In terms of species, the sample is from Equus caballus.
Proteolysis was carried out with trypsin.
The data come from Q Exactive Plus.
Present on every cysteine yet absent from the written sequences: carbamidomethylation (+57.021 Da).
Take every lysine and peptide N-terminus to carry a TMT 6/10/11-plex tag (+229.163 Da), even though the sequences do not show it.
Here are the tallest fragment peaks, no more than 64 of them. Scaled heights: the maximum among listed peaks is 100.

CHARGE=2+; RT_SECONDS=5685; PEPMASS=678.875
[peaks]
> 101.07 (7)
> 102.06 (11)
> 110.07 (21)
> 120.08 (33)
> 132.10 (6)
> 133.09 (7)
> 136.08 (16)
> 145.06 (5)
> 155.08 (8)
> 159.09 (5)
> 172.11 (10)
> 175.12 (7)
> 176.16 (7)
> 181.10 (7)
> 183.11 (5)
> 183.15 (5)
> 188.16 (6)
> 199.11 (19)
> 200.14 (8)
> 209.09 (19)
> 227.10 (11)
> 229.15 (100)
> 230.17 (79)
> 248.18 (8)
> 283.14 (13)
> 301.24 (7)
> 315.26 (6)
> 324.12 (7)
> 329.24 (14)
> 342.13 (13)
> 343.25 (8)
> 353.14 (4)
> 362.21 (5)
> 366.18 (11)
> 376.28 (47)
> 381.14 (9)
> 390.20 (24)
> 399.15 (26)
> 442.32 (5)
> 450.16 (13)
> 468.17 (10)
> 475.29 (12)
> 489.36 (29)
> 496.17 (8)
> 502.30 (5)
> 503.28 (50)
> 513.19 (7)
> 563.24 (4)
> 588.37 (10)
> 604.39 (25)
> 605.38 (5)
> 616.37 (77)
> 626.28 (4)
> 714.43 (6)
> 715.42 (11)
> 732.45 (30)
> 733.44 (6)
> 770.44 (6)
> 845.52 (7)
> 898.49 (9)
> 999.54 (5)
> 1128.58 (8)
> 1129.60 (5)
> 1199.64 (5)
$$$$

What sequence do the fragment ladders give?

Neutral mass 1355.735 Da (precursor m/z 678.875, 2+).

b series read N-terminus first; origin at a proton (1.007):
b1 390.20: +389.19 = C(+57.02) with the terminal +229.16
b2 503.28: +113.08 = L/I
b3 616.37: +113.09 = L/I
b5 770.44: +154.07 = possibly G + P
b6 898.49: +128.05 = Q
b7 999.54: +101.05 = T
b8 1128.58: +129.04 = E
How far from the last b ion to MH+ minus water? 210.15 = possibly L/I + P

Together the steps give CLL{154.07}QTE{210.15}, with each open stretch written as its mass. I and L are not distinguished.

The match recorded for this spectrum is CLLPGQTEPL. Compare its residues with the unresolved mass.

PG accounts for the 154.07 gap (calc. 154.074).
PL accounts for the 210.15 gap (calc. 210.137).
Whole peptide: calculated 1355.732 Da, measured 1355.735.

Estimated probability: 0.99
Fragment ions:
132.10	y1
229.15	y2
390.20	b1
503.28	b2
616.37	b3
770.44	b5
898.49	b6
999.54	b7
1128.58	b8
362.21	a1
475.29	a2
588.37	a3
283.14	internal PGQ
101.07	imm Q
102.06	imm E
230.17	cleaved tag